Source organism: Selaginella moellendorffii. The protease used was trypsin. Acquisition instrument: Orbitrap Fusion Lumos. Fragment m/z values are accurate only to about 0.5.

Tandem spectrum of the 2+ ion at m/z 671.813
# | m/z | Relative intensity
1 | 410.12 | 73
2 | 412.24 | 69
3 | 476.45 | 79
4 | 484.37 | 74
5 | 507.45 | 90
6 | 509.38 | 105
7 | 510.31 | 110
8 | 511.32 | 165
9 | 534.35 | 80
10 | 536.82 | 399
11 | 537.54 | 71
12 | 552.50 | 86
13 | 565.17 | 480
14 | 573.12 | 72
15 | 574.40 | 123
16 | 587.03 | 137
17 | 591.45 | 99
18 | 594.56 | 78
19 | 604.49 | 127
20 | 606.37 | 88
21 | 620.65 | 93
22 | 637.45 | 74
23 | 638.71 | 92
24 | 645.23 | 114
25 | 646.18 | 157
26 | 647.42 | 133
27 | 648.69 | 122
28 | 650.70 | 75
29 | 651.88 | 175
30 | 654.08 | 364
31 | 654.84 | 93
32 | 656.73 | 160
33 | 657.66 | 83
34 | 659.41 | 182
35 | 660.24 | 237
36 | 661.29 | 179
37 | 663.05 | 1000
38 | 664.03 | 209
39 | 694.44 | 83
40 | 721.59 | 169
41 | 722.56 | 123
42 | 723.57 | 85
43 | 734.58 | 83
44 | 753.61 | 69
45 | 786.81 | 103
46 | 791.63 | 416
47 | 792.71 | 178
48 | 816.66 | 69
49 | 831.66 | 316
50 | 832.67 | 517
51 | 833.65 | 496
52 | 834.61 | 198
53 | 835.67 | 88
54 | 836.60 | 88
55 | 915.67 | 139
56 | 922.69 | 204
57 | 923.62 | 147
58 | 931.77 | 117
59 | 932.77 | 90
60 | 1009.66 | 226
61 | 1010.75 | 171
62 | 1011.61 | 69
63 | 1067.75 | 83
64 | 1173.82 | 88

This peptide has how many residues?
Length: 12 residues.

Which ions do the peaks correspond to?
663.05: precursor-H2O²⁺, 791.63: y7, 1009.66: y9, 922.69: y8, 792.71: y7 iso1, 1010.75: y9 iso1, 923.62: y8 iso1, 587.03: y10²⁺, 574.40: y5-NH3, 591.45: y5, 552.50: b5, 1067.75: b10, 734.58: b7-H2O, 534.35: b5-H2O, 476.45: y4, 637.45: a6

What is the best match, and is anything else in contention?
  IGYSMISDAEEK: 99%

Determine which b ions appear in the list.
b5 and b10.